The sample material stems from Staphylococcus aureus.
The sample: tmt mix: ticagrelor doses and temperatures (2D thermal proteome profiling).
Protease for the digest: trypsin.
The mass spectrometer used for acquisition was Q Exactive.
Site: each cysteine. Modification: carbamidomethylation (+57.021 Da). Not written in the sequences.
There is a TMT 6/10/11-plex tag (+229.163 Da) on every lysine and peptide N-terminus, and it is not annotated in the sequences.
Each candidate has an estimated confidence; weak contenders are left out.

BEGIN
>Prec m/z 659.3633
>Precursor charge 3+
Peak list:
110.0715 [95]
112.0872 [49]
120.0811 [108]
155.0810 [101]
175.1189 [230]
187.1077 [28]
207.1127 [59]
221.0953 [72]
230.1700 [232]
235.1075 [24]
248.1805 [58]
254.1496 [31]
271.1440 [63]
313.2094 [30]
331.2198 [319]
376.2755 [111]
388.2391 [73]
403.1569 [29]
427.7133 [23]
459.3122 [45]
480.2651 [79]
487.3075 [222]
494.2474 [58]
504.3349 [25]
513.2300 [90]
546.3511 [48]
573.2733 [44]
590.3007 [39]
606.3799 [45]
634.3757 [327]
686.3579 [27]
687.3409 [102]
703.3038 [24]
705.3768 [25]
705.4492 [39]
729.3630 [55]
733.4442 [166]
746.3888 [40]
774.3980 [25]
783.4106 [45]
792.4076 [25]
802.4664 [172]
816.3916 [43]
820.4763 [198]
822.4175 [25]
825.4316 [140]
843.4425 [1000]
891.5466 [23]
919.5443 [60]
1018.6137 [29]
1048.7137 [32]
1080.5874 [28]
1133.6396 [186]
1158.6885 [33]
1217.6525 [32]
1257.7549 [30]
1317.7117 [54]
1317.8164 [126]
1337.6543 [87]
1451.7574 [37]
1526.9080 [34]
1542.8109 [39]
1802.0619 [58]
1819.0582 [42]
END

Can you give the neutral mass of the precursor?
(m/z − 1.00728) × 3 = 1975.068 Da.

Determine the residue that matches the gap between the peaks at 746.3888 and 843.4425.
Delta = 97.0537; match: proline (P) (residue mass 97.0528).

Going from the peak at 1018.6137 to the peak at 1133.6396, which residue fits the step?
The spacing comes out at 115.0259. That corresponds to aspartate (D), residue mass 115.0269.

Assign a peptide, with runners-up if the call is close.
GTVFVSVVDPGVGSDRR
Certainty: very strong

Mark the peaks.
mz,ion
843.4425,y8
634.3757,b4
331.2198,y2
230.1700,intact tag
175.1189,y1
487.3075,b3
820.4763,b6
1133.6396,b9
802.4664,b6-H2O
733.4442,b5
825.4316,y8-H2O
120.0811,immonium F
155.0810,int PG
513.2300,int PGVGSD
388.2391,b2
919.5443,b7
729.3630,y7-NH3
112.0872,immonium R-NH3
459.3122,a3
606.3799,a4
573.2733,y5-NH3
746.3888,y7
705.4492,a5
590.3007,y5
254.1496,int PGV
313.2094,y2-H2O
1018.6137,b8
187.1077,int VS
891.5466,a7

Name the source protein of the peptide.
S-adenosyl-l-methionine hydroxide adenosyltransferase family protein (G0004_02820, A0A6B5TR99), residues 63 to 79; it is shared, with other genes numbering 5.